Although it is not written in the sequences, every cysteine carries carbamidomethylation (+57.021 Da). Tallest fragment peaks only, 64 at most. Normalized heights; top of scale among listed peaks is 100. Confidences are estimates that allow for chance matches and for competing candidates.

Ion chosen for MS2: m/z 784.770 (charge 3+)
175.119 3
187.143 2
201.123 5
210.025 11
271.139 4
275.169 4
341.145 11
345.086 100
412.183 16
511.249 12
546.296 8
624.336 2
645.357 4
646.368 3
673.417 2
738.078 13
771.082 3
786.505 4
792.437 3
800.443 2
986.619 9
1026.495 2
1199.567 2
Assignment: [-17.0265]-QATGAVLVTVDNDVTVLVTVVGAK 90%
PTMs: cyclisation to pyroglutamate on the N-terminus
Chemical formula: C104H178N26O35
Explained intensity: 29%
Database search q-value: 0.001
From protein: Polyribonucleotide nucleotidyltransferase (pnp, Q88DW0)
Position in protein: 25-48
Protein's organism: Pseudomonas putida
Order not shown by the fragments: Q1-G4, V8-V14, T15-V16, V18-V21, G22-K24
Assigned peaks:
* 275.17 = y3
* 673.42 = y7
* 786.51 = y8
* 986.62 = y10
* 341.15 = b4
* 412.18 = b5
* 511.25 = b6
* 624.34 = b7
* 201.12 = y2-NH3

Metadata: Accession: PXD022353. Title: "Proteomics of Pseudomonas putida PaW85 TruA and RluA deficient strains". organism=Pseudomonas putida KT2440. Sample conditions: strain: PaW85 (KT2440 isogenic); material: whole cells; genotype: wild type; medium: M9 glucose + casamino acids; time: mid-log phase. Proteins were cut into peptides with trypsin. Spectra were acquired on LTQ Orbitrap XL.